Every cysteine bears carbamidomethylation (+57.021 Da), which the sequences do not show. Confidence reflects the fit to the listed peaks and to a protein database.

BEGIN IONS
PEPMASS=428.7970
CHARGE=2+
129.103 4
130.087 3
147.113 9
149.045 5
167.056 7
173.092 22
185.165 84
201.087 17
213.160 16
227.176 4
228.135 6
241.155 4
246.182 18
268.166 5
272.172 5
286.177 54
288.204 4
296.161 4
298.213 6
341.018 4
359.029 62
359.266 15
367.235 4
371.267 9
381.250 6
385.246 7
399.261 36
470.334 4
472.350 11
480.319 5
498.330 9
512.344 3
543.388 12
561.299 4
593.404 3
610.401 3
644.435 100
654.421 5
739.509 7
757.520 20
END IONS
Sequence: VITALLVK, near certain, 99%
Modified residues: none | Calculated mass: 855.5793 Da | Precursor mass error: +0.1 ppm | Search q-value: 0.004 | Organism: Trichoplusia ni | Precursor neutral mass: 855.579 Da | Residues the ladder does not order: none
Interpreted peaks: 129.103 (y1-H2O); 130.087 (y1-NH3); 147.113 (y1); 173.092 (internal-TA); 185.165 (a2); 213.160 (b2); 227.176 (internal-LL); 246.182 (y2); 268.166 (internal-ITA-H2O); 286.177 (internal-ITA); 298.213 (internal-ALL); 359.266 (y3); 367.235 (b4-H2O); 385.246 (b4); 399.261 (internal-ITAL); 470.334 (a5); 472.350 (y4); 480.319 (b5-H2O); 498.330 (b5); 543.388 (y5); 593.404 (b6-H2O); 644.435 (y6); 739.509 (y7-H2O); 757.520 (y7)

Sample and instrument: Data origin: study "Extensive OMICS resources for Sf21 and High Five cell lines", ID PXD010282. Organisms in this study: Spodoptera frugiperda and Trichoplusia ni. The sample: strain: High Five; material: cells; extract: tryptic peptides, high pH reversed-phase prefractionated; method: MaxQuant Andromeda peak list, HCD FTMS. The proteins had been digested by trypsin. Fragment peaks have been charge-reduced to 1+ wherever their charge could be determined.